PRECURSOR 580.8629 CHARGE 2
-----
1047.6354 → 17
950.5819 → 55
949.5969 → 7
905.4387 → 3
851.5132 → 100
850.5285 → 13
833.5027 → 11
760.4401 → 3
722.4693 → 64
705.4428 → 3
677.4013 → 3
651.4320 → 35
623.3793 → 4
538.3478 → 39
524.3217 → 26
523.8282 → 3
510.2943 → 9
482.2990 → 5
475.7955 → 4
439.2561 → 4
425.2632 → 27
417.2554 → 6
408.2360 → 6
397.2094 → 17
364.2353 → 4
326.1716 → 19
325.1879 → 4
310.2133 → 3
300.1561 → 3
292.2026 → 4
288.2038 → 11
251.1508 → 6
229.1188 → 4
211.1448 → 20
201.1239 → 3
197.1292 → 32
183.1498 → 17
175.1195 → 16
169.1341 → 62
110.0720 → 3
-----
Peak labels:
175.1195	y1
288.2038	y2
425.2632	y3
538.3478	y4
651.4320	y5
722.4693	y6
851.5132	y7
950.5819	y8
475.7955	y8²⁺
1047.6354	y9
524.3217	y9²⁺
211.1448	b2
310.2133	b3
439.2561	b4
510.2943	b5
623.3793	b6
408.2360	y3-NH3
705.4428	y6-NH3
292.2026	b3-H2O
183.1498	a2
482.2990	a5
169.1341	internal-PV-CO
197.1292	internal-PV
201.1239	internal-VQ[Deamidated]-CO
229.1188	internal-VQ[Deamidated]
251.1508	internal-LH
300.1561	internal-VQ[Deamidated]A
326.1716	internal-PVQ[Deamidated]
364.2353	internal-LLH
397.2094	internal-PVQ[Deamidated]A
110.0720	immonium H
Top candidate: IPVQ[Deamidated]ALLHLR [confident, 99%]
Mass error: +3.0 ppm | Explained intensity: 92% | Bonds covered: 9 of 9 | Protein match: Guanine nucleotide-binding protein-like 1 (GNL1, P36915) | Residues the ladder does not order: none

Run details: Derived from Homo sapiens. The peptides result from digestion with trypsin. MS/MS fragmentation: HCD.